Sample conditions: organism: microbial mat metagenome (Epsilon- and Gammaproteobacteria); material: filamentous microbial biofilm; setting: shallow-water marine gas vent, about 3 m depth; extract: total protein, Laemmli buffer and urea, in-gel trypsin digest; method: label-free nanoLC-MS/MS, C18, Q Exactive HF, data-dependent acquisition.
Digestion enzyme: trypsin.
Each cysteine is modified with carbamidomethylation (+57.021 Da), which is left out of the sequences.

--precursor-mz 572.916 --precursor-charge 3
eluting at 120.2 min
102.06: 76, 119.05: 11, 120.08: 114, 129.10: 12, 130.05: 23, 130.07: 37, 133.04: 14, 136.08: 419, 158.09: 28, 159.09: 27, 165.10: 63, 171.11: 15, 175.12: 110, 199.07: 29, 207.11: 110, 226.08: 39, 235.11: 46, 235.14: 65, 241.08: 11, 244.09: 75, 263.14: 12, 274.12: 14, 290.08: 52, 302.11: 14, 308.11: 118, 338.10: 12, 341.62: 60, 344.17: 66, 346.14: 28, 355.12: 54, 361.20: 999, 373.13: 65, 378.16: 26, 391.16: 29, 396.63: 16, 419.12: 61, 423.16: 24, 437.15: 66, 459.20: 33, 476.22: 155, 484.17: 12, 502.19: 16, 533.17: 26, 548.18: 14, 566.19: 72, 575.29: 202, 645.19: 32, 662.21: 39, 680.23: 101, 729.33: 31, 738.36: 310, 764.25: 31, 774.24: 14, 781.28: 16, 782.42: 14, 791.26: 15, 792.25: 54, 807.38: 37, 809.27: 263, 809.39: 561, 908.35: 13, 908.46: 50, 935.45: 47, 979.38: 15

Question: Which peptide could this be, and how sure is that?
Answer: FCEENEVAYVDWR, 99%

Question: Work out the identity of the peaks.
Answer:
y2: 361.20
y6: 809.39
Y immonium: 136.08
y5: 738.36
b6: 809.27
y4: 575.29
y3: 476.22
b2: 308.11
F immonium: 120.08
y1: 175.12
internal-AY-CO: 207.11
b5: 680.23
E immonium: 102.06
internal-EN: 244.09
b4: 566.19
b3: 437.15
y2-NH3: 344.17
internal-YV-CO: 235.14
internal-EEN: 373.13
internal-CEE: 419.12
internal-EEN-H2O: 355.12
b6-NH3: 792.25
internal-CE: 290.08
y7: 908.46
internal-AY: 235.11
internal-EN-H2O: 226.08
y3-NH3: 459.20
y1-NH3: 158.09
W immonium: 159.09
internal-YVD: 378.16
internal-CEEN: 533.17
a6: 781.28
internal-VA: 171.11
b6-H2O: 791.26
b8: 979.38
b4-H2O: 548.18
C(cam) immonium: 133.04
internal-DW: 302.11
internal-DW-CO: 274.12
b7: 908.35
internal-YV: 263.14

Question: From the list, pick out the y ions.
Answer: y1, y2, y3, y4, y5, y6 and y7.

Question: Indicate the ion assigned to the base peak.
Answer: The ion at m/z 361.20 is y2, corresponding to the last 2 residues (WR), charge 1+.